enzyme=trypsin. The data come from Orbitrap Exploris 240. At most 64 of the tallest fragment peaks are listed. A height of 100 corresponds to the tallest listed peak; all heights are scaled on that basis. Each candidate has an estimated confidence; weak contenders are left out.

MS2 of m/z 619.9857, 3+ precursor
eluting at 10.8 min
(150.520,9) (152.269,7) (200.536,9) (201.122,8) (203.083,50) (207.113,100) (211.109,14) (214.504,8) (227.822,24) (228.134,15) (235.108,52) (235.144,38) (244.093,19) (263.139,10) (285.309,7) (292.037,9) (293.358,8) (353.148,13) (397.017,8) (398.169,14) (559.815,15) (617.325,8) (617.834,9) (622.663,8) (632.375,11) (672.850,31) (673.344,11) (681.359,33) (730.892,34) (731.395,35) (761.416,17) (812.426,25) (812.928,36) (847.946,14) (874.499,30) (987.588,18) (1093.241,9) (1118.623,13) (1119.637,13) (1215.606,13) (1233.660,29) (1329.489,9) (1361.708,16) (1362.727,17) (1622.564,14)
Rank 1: YAYVQDMIIERETVK (very high)
Formula: C83H132N20O26S | Precursor mass error: +0.6 ppm | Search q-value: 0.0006 | Residues the ladder does not order: R11-K15
Marked peaks:
y5: 632.375
y6: 761.416
y7: 874.499
y8: 987.588
y9: 1118.623
y9++: 559.815
y10: 1233.660
y10++: 617.325
y11: 1361.708
y11++: 681.359
y12++: 730.892
y13++: 812.426
y14++: 847.946
b2: 235.108
b3: 398.169
y11-NH3++: 672.850
a2: 207.113
int TV: 201.122
int VQ: 228.134
int YV-CO: 235.144
int QD: 244.093
int YV: 263.139
y12++ iso1: 731.395
y13++ iso1: 812.928